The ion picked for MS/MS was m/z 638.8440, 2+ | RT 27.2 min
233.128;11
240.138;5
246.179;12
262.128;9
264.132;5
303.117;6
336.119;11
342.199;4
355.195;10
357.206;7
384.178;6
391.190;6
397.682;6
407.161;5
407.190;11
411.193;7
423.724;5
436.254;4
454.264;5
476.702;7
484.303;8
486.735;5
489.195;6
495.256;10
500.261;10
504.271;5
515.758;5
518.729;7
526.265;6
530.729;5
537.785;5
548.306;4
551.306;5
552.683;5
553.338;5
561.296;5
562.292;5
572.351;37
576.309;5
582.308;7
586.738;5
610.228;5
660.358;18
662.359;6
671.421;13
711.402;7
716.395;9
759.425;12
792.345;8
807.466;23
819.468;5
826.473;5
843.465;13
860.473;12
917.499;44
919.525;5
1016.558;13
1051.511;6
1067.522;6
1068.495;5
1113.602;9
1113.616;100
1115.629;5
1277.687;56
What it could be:
- YPVGTVVEGEVK (99%)
Mods: none | Error: +1.9 ppm | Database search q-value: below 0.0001 | Source protein: 30S ribosomal protein S1 (rpsA, Q57FY6) | Species: Brucella abortus | Neutral mass: 1275.673 Da
Ion assignments: 1113.62 = y11; 917.50 = y9; 660.36 = y6; 1016.56 = y10; 246.18 = y2; 759.43 = y7; 860.47 = y8; 233.13 = a2; 355.20 = internal PVGT; 716.40 = b7; 357.21 = y3-H2O; 561.30 = y5; 454.26 = internal PVGTV; 553.34 = internal PVGTVV; 548.31 = y11-H2O++

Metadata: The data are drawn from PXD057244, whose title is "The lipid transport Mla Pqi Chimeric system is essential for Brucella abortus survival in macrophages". Source species: Brucella abortus. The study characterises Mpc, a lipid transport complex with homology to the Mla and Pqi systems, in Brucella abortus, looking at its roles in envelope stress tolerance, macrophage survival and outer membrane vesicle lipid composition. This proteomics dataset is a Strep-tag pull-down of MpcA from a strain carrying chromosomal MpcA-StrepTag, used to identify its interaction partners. The enzyme used for digestion was trypsin. Spectra from timsTOF Pro.